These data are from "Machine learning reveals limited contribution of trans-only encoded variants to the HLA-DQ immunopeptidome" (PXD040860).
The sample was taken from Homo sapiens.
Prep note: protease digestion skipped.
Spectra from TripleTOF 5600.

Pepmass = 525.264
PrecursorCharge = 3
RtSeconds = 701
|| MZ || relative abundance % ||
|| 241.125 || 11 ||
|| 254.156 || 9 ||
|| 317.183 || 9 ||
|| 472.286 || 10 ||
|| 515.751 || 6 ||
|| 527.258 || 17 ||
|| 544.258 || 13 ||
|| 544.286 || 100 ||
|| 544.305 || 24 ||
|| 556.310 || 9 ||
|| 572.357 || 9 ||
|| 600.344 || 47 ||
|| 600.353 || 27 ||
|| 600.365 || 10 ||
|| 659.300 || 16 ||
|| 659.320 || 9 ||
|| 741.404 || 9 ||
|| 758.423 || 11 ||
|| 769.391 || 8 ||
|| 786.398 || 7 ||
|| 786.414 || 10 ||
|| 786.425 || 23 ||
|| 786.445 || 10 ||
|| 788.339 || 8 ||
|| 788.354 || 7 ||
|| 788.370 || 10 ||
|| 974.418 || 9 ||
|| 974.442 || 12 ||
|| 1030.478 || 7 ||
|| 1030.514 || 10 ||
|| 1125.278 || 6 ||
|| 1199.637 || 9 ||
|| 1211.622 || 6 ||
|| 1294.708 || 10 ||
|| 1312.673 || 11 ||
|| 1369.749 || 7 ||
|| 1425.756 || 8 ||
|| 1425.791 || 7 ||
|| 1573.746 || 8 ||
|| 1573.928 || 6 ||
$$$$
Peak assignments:
544.286,y(5)
659.320,y(6) +D
788.354,y(7) +E
974.442,y(8) +W
472.286,b(4)
600.344,b(5) +Q
786.425,b(6) +W
1030.478,b(8) +ED
515.751,b(8)++
527.258,y(5)-NH3
241.125,b(2)-NH3
769.391,b(6)-NH3
What it could be: {"TRITQWEDPRSQG": "90%"}
Modifications: none
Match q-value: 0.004
Protein match: E3 ubiquitin-protein ligase Itchy homolog (ITCH, Q96J02)
Observed mass: 1572.770 Da
Order taken from the database: T1-T4, P9-G13